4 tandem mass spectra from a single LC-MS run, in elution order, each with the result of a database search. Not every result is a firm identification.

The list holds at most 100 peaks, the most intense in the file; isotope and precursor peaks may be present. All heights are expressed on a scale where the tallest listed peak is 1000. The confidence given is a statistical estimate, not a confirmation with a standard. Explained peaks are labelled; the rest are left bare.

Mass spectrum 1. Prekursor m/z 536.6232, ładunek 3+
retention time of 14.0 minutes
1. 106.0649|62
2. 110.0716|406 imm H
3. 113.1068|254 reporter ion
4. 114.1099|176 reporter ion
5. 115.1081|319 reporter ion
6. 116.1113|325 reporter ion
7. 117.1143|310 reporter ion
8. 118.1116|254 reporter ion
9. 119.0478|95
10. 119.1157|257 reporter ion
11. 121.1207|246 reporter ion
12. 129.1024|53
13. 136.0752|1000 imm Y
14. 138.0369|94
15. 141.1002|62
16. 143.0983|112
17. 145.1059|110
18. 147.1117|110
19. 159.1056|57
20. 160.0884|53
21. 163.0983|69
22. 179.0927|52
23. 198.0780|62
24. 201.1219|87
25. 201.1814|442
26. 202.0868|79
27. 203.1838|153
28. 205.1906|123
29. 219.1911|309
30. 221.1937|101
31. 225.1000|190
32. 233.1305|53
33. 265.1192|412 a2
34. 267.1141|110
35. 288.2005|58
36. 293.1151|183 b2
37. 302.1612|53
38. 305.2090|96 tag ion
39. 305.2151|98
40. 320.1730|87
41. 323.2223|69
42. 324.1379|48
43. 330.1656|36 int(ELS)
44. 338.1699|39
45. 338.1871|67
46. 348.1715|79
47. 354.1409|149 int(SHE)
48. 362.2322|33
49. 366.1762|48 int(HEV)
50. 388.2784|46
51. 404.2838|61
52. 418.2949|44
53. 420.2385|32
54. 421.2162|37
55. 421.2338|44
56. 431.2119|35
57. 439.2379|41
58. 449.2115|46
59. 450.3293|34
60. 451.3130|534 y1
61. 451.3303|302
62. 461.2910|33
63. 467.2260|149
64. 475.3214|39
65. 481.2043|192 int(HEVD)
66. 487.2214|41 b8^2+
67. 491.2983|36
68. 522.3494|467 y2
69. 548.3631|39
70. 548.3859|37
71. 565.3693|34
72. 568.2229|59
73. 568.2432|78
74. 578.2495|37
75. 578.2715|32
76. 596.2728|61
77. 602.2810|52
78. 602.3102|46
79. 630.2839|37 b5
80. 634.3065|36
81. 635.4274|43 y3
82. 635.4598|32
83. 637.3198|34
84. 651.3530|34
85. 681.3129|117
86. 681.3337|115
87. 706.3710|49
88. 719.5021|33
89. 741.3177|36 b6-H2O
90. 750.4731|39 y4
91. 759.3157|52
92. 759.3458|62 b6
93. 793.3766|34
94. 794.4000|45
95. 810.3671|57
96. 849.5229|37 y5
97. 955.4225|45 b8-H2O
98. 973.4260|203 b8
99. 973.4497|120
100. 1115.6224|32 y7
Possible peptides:
1. YELSHEVDLAK(itraq8), 0.99

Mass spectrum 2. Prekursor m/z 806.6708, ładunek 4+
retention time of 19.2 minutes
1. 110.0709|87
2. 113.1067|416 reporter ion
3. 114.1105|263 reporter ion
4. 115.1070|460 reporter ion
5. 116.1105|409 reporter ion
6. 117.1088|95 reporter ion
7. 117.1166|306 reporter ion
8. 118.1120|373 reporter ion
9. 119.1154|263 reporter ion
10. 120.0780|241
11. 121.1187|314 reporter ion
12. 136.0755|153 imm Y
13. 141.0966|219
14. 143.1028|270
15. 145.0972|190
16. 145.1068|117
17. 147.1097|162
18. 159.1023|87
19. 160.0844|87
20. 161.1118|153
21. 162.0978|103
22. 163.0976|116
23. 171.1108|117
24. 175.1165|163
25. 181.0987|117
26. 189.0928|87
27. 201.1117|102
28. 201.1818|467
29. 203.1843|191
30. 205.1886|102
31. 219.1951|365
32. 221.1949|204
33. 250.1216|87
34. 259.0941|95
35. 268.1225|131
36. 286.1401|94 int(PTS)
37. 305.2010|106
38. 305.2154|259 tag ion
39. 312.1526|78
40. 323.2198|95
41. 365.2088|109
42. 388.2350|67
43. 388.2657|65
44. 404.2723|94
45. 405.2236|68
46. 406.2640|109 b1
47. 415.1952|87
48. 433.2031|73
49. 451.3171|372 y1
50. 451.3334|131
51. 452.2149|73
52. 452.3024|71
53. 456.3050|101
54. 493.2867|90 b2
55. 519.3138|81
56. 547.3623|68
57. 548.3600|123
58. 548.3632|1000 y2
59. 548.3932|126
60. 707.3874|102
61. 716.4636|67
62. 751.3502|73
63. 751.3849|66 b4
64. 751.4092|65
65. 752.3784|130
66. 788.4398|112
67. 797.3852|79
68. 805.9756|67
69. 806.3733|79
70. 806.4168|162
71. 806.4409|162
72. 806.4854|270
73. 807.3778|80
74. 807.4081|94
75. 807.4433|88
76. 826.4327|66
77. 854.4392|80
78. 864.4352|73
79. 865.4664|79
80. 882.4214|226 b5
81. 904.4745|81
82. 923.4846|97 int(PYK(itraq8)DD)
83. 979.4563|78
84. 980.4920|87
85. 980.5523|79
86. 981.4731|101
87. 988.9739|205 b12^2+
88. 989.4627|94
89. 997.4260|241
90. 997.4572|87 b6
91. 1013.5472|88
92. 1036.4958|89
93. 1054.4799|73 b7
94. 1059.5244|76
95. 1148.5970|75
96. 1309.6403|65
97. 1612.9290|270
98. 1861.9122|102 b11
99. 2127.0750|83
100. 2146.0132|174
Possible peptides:
1. (itraq8)-TSEEMN(deam)GPYK(itraq8)DDPAPTSFVPK(itraq8), 0.98

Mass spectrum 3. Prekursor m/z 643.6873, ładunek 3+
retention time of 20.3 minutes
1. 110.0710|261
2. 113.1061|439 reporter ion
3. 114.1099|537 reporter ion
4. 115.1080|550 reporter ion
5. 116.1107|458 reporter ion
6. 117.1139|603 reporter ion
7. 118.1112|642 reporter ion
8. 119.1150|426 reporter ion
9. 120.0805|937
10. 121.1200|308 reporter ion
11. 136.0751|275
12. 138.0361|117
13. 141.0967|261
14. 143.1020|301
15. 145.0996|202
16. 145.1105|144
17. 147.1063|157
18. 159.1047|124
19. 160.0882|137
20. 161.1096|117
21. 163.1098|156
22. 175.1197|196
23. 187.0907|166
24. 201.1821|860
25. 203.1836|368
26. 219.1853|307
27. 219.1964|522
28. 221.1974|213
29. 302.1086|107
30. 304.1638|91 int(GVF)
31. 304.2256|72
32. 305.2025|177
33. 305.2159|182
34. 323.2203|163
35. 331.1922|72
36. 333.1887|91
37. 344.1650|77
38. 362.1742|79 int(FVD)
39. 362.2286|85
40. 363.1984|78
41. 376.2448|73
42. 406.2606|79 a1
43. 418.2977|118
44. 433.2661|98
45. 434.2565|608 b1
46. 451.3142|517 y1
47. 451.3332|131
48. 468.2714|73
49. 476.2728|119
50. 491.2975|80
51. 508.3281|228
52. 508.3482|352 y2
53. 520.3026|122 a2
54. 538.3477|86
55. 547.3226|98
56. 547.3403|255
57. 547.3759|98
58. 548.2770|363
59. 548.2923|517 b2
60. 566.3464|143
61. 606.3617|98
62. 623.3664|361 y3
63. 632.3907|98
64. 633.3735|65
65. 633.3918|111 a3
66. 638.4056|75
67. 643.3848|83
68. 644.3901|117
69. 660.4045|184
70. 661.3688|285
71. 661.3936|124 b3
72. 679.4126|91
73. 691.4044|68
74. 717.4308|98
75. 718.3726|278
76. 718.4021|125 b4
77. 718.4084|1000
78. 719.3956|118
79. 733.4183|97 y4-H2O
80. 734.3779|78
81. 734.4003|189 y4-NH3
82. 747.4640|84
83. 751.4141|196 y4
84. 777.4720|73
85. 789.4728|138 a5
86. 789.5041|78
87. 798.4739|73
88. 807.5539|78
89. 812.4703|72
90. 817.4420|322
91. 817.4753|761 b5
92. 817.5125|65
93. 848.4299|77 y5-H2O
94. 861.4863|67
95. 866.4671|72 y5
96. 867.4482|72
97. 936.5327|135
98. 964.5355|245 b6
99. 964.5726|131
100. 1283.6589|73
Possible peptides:
1. (itraq8)-ENIGVFVDQN(deam)GK(itraq8), 0.99

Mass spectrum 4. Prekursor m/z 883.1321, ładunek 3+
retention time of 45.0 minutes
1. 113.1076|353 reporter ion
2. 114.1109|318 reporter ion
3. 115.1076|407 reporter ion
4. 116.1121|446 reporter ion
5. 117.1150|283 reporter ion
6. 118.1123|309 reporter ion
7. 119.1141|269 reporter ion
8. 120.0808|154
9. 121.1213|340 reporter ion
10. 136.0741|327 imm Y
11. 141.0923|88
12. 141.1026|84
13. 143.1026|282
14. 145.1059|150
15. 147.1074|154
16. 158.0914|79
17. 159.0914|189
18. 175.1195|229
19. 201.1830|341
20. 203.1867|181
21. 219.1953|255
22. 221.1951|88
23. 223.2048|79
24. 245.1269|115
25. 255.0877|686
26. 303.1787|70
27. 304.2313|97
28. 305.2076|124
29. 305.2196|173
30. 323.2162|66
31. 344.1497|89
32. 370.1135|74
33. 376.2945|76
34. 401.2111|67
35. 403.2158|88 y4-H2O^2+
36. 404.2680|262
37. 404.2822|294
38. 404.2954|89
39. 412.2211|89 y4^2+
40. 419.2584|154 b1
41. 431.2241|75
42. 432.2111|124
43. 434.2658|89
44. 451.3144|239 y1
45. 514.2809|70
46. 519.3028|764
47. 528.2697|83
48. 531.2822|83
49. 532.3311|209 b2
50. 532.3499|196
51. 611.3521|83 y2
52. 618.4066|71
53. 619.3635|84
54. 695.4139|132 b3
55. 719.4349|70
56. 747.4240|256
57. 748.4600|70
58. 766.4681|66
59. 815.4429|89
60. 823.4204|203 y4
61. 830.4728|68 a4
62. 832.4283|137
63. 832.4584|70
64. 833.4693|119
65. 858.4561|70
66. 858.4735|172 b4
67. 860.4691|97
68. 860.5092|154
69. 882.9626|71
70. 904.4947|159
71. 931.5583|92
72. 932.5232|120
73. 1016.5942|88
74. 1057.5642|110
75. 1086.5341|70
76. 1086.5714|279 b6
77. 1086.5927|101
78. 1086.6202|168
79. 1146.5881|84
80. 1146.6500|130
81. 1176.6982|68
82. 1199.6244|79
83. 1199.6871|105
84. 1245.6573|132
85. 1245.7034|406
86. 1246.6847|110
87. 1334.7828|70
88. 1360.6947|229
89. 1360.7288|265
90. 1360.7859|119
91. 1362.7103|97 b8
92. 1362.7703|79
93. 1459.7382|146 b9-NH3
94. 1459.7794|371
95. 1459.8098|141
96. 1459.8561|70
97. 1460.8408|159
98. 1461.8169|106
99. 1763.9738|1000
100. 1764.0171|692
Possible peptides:
1. (itraq8)-NIYYIDLYNIYAPDC(cam)K(itraq8) via the M+1 peak, 0.70
2. (itraq8)-NIYYIDLYN(deam)IYAPDC(cam)K(itraq8), 0.05
3. something else, 0.25
Either deamidation, or the instrument picked a heavier isotope.

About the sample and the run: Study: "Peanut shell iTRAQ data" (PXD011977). The sample was taken from Arachis hypogaea. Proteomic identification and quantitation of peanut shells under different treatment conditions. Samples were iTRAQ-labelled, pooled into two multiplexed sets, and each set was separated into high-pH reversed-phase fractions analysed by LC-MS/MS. Conditions of this sample: run type: fraction series; material: shell; extract: high-pH reversed-phase peptide fraction; itraq channels: mixed treatment conditions. The digestion used trypsin. Spectra from TripleTOF 5600.